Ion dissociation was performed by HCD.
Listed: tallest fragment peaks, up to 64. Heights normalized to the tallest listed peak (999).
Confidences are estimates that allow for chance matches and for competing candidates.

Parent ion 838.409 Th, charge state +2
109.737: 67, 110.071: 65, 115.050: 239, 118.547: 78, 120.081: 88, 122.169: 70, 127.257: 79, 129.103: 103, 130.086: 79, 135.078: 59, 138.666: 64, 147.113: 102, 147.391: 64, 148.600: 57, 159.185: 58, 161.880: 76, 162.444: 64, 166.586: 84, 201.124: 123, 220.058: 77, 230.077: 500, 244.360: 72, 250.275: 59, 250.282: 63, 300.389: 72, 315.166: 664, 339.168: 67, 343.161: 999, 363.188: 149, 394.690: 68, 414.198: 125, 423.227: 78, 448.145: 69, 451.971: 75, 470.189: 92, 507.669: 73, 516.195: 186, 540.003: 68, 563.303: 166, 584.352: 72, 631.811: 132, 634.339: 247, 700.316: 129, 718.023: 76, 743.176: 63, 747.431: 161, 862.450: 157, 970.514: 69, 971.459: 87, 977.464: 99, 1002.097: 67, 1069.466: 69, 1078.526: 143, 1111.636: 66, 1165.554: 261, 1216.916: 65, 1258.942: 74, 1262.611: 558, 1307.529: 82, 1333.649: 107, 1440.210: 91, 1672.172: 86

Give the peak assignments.
147.113: y1 | 363.188: y3 | 563.303: y5 | 634.339: y6 | 747.431: y7 | 862.450: y8 | 1078.526: y10 | 1165.554: y11 | 1262.611: y12 | 631.811: y12²⁺ | 1333.649: y13 | 115.050: b1 | 230.077: b2 | 343.161: b3 | 414.198: b4 | 129.103: y1-H2O | 130.086: y1-NH3 | 315.166: a3 | 201.124: int. SL | 516.195: int. PSTDD

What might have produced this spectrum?
(carb)-ADIAPSTDDLASLSEK
Conf.: secure

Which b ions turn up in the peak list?
b1, b2, b3 and b4.

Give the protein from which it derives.
Microfibrillar-associated protein 5 (MFAP5, Q13361), residues 63 to 78.

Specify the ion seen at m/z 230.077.
Peak m/z 230.077 -> b2: the first 2 residues (AD), charge 1+.

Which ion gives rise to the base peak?
Ion: b3. m/z: 343.161. Corresponds to the first 3 residues (ADI), charge 1+.